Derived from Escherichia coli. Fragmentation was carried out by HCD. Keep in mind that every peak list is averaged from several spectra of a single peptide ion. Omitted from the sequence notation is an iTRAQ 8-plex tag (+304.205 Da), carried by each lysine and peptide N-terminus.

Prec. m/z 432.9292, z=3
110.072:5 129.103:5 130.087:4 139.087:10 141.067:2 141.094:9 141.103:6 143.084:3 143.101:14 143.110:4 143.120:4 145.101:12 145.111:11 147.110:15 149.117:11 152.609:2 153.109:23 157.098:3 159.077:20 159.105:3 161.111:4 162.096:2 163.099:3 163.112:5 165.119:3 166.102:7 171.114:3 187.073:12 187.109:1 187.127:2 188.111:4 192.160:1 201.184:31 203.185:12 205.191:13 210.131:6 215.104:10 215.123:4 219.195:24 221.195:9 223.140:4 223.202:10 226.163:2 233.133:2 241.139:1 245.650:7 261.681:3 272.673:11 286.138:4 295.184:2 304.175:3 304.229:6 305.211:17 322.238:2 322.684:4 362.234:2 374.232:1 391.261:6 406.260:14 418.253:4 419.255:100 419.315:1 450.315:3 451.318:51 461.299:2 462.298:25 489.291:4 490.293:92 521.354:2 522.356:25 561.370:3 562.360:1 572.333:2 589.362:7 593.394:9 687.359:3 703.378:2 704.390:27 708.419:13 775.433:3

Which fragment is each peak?
451.318 → y1 +K
226.163 → y1^2
522.356 → y2 +A
261.681 → y2^2
593.394 → y3 +A
708.419 → y4 +D
419.255 → b1 +N
490.293 → b2 +A
589.362 → b3 +V
704.390 → b4 +D
775.433 → b5 +A
572.333 → b3-17
687.359 → b4-17
391.261 → a1
462.298 → a2
561.370 → a3
143.084 → AA internal
143.120 → AV-28 internal
159.077 → DA-28 internal
171.114 → AV internal
187.073 → DA internal
187.109 → VD-28 internal
215.104 → VD internal
286.138 → AVD internal
305.211 → tag ion

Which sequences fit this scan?
NAVDAAK (0.99)

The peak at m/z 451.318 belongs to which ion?
m/z 451.318 is assigned as y1, that is, the last residue (K), charge 1+.

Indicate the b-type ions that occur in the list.
b1, b2, b3, b4 and b5.

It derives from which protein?
Purine nucleoside phosphorylase DeoD-type (deoD, P0ABP8), residues 137 to 143.

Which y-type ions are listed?
y1, y2, y3 and y4.